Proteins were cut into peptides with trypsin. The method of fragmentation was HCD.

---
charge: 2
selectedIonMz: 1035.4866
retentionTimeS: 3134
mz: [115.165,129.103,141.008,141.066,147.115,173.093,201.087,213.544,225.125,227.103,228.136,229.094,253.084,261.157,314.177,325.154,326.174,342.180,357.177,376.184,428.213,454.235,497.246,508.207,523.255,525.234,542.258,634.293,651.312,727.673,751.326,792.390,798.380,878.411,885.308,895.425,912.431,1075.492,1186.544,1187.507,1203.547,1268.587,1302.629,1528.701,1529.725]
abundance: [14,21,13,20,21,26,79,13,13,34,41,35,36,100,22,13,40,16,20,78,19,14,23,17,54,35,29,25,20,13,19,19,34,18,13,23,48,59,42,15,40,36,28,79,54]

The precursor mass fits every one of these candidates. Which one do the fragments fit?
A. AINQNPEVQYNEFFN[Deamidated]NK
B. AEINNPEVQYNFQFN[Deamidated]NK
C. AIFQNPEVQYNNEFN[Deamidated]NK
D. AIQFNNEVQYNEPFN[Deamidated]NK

B, sequence AEINNPEVQYNFQFN[Deamidated]NK.

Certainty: 0.95
Marked peaks: y1+ +K at 147.115, y2+ +N at 261.157, y3+ +N[Deamidated] at 376.184, y4+ +F at 523.255, y5+ +Q at 651.312, y6+ +F at 798.380, y7+ +N at 912.431, y8+ +Y at 1075.492, y9+ +Q at 1203.547, y10+ +V at 1302.629, y12+ +PE at 1528.701, b2+ +AE at 201.087, b3+ +I at 314.177, b4+ +N at 428.213, b5+ +N at 542.258, y1-H2O+ at 129.103, y5-NH3+ at 634.293, b5-NH3+ at 525.234, b7-NH3+ at 751.326, b13-H2O+ at 1529.725, a2+ at 173.093, int(PE) at 227.103, int(IN) at 228.136, int(NN) at 229.094, int(PEV) at 326.174, int(INN) at 342.180, int(EIN) at 357.177